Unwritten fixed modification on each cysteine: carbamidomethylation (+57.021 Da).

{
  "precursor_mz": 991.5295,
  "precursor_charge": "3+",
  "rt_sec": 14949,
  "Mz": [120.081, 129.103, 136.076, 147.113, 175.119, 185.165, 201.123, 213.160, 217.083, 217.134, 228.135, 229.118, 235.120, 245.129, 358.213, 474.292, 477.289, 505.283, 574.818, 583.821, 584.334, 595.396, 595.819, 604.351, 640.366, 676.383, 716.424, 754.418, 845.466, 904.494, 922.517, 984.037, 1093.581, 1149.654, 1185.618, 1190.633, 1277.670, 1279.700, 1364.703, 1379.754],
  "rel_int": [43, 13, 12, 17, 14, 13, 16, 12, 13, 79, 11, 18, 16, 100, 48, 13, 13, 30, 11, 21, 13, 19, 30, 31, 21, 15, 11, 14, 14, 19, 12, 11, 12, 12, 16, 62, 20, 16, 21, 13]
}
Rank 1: PFIFVPHISQLLDTSSPTFELEDLVK
ID confidence: 99%
Modifications: none | Precursor mass error: +2.8 ppm | Share of listed intensity explained: 83% | Cleavages seen: 16 of 25 | Measured neutral mass: 2971.567 Da
Fragment matches: 120.08 = immonium F; 129.10 = y1-H2O; 147.11 = y1; 185.17 = int. LV-CO; 201.12 = int. IS; 213.16 = int. LV; 217.08 = int. DT; 217.13 = a2; 229.12 = int. LD; 235.12 = int. PH; 245.13 = b2; 358.21 = b3; 474.29 = y4; 477.29 = a4; 505.28 = b4; 574.82 = b10-H2O^2; 583.82 = b10^2; 595.82 = y10^2; 604.35 = b5; 640.37 = b11^2; 676.38 = int. PHISQL; 716.42 = y6; 754.42 = b13^2; 845.47 = y7; 1093.58 = y9; 1185.62 = b21^2; 1190.63 = y10; 1277.67 = y11; 1364.70 = y12

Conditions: Source organism: Homo sapiens. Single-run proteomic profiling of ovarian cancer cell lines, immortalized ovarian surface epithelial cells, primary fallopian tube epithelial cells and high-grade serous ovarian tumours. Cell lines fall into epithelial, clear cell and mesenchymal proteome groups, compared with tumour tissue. Sample conditions: material: cell line; strain: KURAMOCHI. Digestion was done with trypsin. The fragments were produced by HCD.